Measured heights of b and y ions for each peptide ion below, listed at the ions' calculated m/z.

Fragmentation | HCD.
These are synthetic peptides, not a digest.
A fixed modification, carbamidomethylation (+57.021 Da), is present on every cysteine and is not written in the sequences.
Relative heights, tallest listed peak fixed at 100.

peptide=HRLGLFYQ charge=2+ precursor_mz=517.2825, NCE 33
147.08 | 71 [y1]; 289.18 | 8 [b5++]; 294.17 | 11 [b2]; 310.14 | 38 [y2]; 362.72 | 35 [b6++]; 444.25 | 11 [b7++]; 457.21 | 2 [y3]; 464.27 | 6 [b4];
577.36 | 41 [b5]; 724.43 | 100 [b6]; 887.49 | 36 [b7]; 896.50 | 7 [y7]

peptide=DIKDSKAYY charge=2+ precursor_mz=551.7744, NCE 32
182.08 | 47 [y1]; 229.12 | 15 [b2]; 345.14 | 44 [y2]; 357.21 | 5 [b3]; 379.71 | 9 [b7++]; 416.18 | 2 [y3]; 437.72 | 100 [y7++]; 461.24 | 16 [b8++];
472.24 | 17 [b4]; 494.26 | 38 [y8++]; 544.28 | 7 [y4]; 559.27 | 7 [b5]; 631.31 | 15 [y5]; 687.37 | 9 [b6]; 746.34 | 38 [y6]; 758.40 | 17 [b7];
874.43 | 43 [y7]; 921.47 | 5 [b8]

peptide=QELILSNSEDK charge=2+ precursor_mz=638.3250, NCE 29
147.11 | 6 [y1]; 258.11 | 26 [b2]; 262.14 | 13 [y2]; 340.15 | 2 [y6++]; 371.19 | 25 [b3]; 391.18 | 3 [y3]; 453.23 | 1 [y8++]; 478.21 | 9 [y4];
484.28 | 5 [b4]; 592.26 | 12 [y5]; 679.29 | 67 [y6]; 792.37 | 100 [y7]; 905.46 | 37 [y8]; 1018.54 | 35 [y9]; 1129.54 | 2 [b10]; 1147.58 | 4 [y10]

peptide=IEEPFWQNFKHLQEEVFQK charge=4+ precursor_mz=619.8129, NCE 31
147.11 | 21 [y1]; 243.13 | 74 [b2]; 261.16 | 4 [y4++]; 275.17 | 9 [y2]; 372.18 | 13 [b3]; 422.24 | 14 [y3]; 469.23 | 2 [b4]; 510.77 | 3 [y8++];
521.31 | 9 [y4]; 579.30 | 13 [y9++]; 609.63 | 3 [b14+++]; 616.30 | 6 [b5]; 620.98 | 18 [y14+++]; 643.35 | 3 [y10++]; 650.35 | 6 [y5]; 670.01 | 15 [y15+++];
702.36 | 100 [y16+++]; 716.88 | 8 [y11++]; 728.85 | 3 [b11++]; 745.37 | 6 [y17+++]; 773.90 | 22 [y12++]; 777.38 | 5 [b18+++]; 779.39 | 12 [y6]; 788.39 | 9 [y18+++];
802.38 | 3 [b6]; 837.93 | 21 [y13++]; 907.45 | 15 [y7]; 913.95 | 5 [b14++]; 930.97 | 45 [y14++]; 1004.51 | 19 [y15++]; 1020.54 | 10 [y8]; 1053.03 | 14 [y16++];
1157.59 | 6 [y9]

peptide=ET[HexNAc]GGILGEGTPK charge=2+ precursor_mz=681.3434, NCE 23
244.17 | 29 [y2]; 345.21 | 8 [y3]; 402.23 | 16 [y4]; 407.74 | 2 [y8++]; 464.76 | 6 [y10++]; 531.28 | 7 [y5]; 588.30 | 100 [y6]; 701.38 | 81 [y7];
814.47 | 3 [y8]; 871.49 | 3 [y9]; 928.51 | 36 [y10]

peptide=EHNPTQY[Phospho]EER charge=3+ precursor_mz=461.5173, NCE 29
175.12 | 25 [y1]; 267.11 | 9 [b2]; 304.16 | 26 [y2]; 381.15 | 36 [b3]; 402.65 | 7 [y5++]; 433.20 | 28 [y3]; 478.20 | 6 [b4]; 579.25 | 6 [b5];
676.23 | 100 [y4]; 804.29 | 30 [y5]

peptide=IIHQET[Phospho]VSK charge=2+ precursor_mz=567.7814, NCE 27
147.11 | 7 [y1]; 227.18 | 12 [b2]; 234.14 | 13 [y2]; 333.21 | 7 [y3]; 364.23 | 23 [b3]; 454.70 | 100 [y7++]; 492.29 | 5 [b4]; 511.24 | 15 [y8++];
514.23 | 3 [y4]; 621.34 | 7 [b5]; 643.27 | 3 [y5]; 771.33 | 5 [y6]; 901.42 | 2 [b7]; 908.39 | 33 [y7]; 988.45 | 1 [b8]; 1021.47 | 3 [y8]

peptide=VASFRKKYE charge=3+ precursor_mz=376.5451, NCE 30
148.06 | 8 [y1]; 171.11 | 5 [b2]; 311.12 | 19 [y2]; 435.75 | 5 [y6++]; 439.22 | 3 [y3]; 479.26 | 44 [y7++]; 514.78 | 100 [y8++]; 567.31 | 2 [y4];
723.41 | 3 [y5]; 870.48 | 3 [y6]; 957.52 | 1 [y7]

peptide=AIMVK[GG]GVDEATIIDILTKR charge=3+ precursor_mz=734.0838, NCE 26
175.12 | 4 [y1]; 185.13 | 19 [b2]; 316.17 | 22 [b3]; 404.26 | 4 [y3]; 415.24 | 12 [b4]; 429.77 | 3 [y7++]; 486.32 | 3 [y8++]; 517.35 | 4 [y4];
536.84 | 4 [y9++]; 615.31 | 3 [b11++]; 630.43 | 1 [y5]; 657.38 | 18 [b5]; 694.39 | 8 [y12++]; 728.40 | 12 [b13++]; 743.93 | 6 [y13++]; 745.46 | 10 [y6];
772.44 | 100 [y14++]; 813.47 | 3 [b7]; 858.54 | 12 [y7]; 893.51 | 79 [y15++]; 928.49 | 3 [b8]; 943.04 | 49 [y16++]; 971.62 | 3 [y8]; 1008.56 | 65 [y17++];
1072.67 | 4 [y9]; 1229.62 | 3 [b11]

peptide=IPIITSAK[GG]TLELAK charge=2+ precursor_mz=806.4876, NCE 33
147.11 | 15 [y1]; 211.14 | 100 [b2]; 218.15 | 14 [y2]; 324.23 | 63 [b3]; 331.23 | 14 [y3]; 437.31 | 15 [b4]; 460.28 | 15 [y4]; 538.36 | 5 [b5];
573.36 | 12 [y5]; 588.34 | 9 [y10++]; 644.88 | 8 [y11++]; 674.41 | 14 [y6]; 749.95 | 48 [y13++]; 916.55 | 20 [y7]; 987.58 | 21 [y8]; 1074.62 | 48 [y9];
1175.66 | 87 [y10]; 1288.75 | 56 [y11]; 1401.83 | 21 [y12]; 1498.88 | 7 [y13]